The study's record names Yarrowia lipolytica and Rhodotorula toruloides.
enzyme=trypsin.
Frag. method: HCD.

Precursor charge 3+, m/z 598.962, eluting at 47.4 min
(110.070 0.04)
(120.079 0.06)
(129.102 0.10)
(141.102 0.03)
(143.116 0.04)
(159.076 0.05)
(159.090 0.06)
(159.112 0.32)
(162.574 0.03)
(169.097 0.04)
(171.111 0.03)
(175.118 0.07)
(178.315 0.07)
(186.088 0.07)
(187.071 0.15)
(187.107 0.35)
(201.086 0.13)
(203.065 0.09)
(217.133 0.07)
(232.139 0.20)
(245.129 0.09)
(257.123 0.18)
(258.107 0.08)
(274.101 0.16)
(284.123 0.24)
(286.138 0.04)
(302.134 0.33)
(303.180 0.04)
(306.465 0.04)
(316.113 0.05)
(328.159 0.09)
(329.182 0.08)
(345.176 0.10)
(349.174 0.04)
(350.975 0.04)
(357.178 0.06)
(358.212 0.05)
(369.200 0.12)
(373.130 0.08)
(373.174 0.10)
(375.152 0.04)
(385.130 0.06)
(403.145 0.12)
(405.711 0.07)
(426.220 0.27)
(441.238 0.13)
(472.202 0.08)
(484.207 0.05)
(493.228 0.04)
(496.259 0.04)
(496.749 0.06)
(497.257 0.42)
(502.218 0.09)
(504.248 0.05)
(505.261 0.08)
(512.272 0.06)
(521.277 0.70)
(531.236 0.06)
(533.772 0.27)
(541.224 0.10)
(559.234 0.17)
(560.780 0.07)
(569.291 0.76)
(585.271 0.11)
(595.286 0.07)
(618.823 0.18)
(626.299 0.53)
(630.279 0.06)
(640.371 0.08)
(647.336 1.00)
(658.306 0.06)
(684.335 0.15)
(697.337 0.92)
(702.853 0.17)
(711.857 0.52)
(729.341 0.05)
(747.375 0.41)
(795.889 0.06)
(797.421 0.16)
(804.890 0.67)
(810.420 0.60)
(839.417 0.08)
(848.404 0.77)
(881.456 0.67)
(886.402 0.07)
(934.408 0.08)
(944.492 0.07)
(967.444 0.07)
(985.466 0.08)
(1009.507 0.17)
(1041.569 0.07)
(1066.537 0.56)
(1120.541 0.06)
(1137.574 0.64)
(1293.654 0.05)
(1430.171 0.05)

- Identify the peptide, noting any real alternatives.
  * VSDAEGVAGQALAEAGHGR 0.99

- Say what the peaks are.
  y1 at 175.118 | y2 at 232.139 | y3 at 369.200 | y4 at 426.220 | y5 at 497.257 | y6 at 626.299 | y7 at 697.337 | y7++ at 349.174 | y8 at 810.420 | y8++ at 405.711 | y9 at 881.456 | y10 at 1009.507 | y10++ at 505.261 | y11 at 1066.537 | y11++ at 533.772 | y12 at 1137.574 | y12++ at 569.291 | y13++ at 618.823 | y14 at 1293.654 | y14++ at 647.336 | y15++ at 711.857 | y16++ at 747.375 | y17++ at 804.890 | y18++ at 848.404 | b2 at 187.107 | b3 at 302.134 | b4 at 373.174 | b5 at 502.218 | b6 at 559.234 | b7 at 658.306 | b8 at 729.341 | b11 at 985.466 | y10-H2O++ at 496.259 | y10-NH3++ at 496.749 | y12-NH3 at 1120.541 | y12-NH3++ at 560.780 | y15-H2O++ at 702.853 | y17-H2O++ at 795.889 | b2-H2O at 169.097 | b3-H2O at 284.123 | b5-H2O at 484.207 | b6-H2O at 541.224 | b11-H2O at 967.444 | a2 at 159.112 | a4 at 345.176 | a6 at 531.236 | int. VA-CO at 143.116 | int. DA-CO at 159.076 | int. VA at 171.111 | int. GQ at 186.088 | int. DA at 187.071 | int. AE at 201.086 | int. SD at 203.065 | int. AGQ at 257.123 | int. AEG at 258.107 | int. SDA at 274.101 | int. EGV at 286.138 | int. DAE at 316.113 | int. AGQA at 328.159 | int. AEGV at 357.178 | int. SDAE at 403.145 | imm(H) at 110.070

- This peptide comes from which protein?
  non-specific serine/threonine protein kinase (RHTO0S_02e05160g, A0A061APK5, Rhodotorula toruloides), residues 83 to 101; the same sequence is also encoded elsewhere (other genes: 1).

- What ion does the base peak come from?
  m/z: 647.336 | Ion: y14++ | Description: the last 14 residues (GVAGQALAEAGHGR), charge 2+